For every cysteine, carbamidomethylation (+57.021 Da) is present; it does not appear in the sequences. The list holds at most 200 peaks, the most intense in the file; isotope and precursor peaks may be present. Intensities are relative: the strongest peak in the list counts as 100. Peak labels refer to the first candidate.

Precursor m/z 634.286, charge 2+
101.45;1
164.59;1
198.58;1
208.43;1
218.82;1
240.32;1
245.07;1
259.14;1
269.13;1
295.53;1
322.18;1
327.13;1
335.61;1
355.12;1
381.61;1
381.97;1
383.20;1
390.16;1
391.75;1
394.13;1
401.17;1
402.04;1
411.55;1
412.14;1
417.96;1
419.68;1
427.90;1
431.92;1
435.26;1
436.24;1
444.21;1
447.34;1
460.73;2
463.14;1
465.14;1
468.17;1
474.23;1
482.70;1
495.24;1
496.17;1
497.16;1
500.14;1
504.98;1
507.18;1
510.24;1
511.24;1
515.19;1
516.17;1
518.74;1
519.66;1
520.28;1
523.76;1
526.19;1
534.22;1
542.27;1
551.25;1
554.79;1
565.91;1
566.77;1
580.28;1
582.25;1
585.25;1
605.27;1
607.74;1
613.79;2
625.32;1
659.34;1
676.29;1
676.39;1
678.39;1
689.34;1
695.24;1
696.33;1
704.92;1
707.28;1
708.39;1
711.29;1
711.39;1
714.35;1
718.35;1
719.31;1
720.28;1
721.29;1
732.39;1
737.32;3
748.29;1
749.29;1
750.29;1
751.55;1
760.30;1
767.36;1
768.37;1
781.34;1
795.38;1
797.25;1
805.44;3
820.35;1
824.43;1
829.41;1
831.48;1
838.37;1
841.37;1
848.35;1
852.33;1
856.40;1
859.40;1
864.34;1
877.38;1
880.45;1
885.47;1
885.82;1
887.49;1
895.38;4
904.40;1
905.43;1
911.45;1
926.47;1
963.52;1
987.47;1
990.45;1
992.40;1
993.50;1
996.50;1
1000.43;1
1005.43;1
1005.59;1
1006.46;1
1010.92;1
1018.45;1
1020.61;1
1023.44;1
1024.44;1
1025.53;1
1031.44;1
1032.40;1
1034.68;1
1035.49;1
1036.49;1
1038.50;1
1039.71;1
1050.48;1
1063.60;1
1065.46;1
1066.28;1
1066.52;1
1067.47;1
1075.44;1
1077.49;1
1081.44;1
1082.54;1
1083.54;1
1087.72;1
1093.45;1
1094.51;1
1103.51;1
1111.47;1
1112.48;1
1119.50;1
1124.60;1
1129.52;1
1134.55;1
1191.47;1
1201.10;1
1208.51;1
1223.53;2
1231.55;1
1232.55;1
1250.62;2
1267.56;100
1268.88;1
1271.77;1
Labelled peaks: 259.14 y2-17, 460.73 y7^2+, 463.14 b4, 520.28 y4, 676.39 y5, 748.29 b6, 805.44 y6, 992.40 b8, 1018.45 y8-17, 1035.49 y8, 1036.49 y8 isotope, 1075.44 b9-18, 1093.45 b9, 1119.50 y9-17
Matches:
1) MTDDERPFTR | strong
PTMs: none; Formula: C52H82N16O19S; Bond coverage: 7 of 9; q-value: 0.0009; Observed mass: 1266.557 Da

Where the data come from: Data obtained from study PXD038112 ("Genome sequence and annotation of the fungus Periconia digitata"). Biological source: Periconia digitata. The sample: strain: Y3 (CNCM I-4278); material: mycelium. The protein sample was treated with trypsin for digestion. Measured on timsTOF Pro.